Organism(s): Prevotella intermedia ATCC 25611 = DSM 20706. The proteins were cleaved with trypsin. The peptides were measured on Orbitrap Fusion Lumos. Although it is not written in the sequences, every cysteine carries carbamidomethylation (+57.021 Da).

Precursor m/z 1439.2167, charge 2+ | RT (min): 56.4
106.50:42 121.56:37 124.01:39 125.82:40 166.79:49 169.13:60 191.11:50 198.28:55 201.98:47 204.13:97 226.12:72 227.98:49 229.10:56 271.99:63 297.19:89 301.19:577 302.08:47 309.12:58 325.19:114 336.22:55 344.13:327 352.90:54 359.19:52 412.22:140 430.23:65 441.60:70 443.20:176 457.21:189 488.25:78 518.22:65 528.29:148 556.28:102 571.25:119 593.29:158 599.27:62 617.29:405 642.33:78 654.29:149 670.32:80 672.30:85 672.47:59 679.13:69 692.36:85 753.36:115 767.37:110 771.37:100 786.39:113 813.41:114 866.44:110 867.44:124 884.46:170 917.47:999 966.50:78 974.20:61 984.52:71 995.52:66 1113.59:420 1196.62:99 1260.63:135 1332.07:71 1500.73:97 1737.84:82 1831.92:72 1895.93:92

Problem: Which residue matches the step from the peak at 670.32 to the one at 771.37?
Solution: The peaks are 101.05 apart, matching threonine (T) with residue mass 101.05.

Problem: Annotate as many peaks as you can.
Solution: a2 (169.13) | y2 (204.13) | internal PGA (226.12) | internal PM (229.10) | y3 (301.19) | internal VPGA (325.19) | internal PMD (344.13) | y4-H2O (412.22) | y4 (430.23) | b4 (443.20) | internal PMDI (457.21) | internal PGAVY (488.25) | a5 (528.29) | b5 (556.28) | internal PMDIN (571.25) | y5 (593.29) | internal PGAVYE (617.29) | a6 (642.33) | b6 (670.32) | internal PMDINT (672.30) | y6 (692.36) | b7-H2O (753.36) | b7 (771.37) | b8-H2O (866.44) | b8 (884.46) | y9 (917.47) | b9-NH3 (966.50) | y11 (1113.59) | y12-CH4SO (1196.62) | y12 (1260.63) | b14-H2O (1500.73)

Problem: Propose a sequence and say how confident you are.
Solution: VPMDINTIVGTYDVVM[Oxidation]PVPGAVYEPGK
ID confidence: 0.99
Also possible: n/a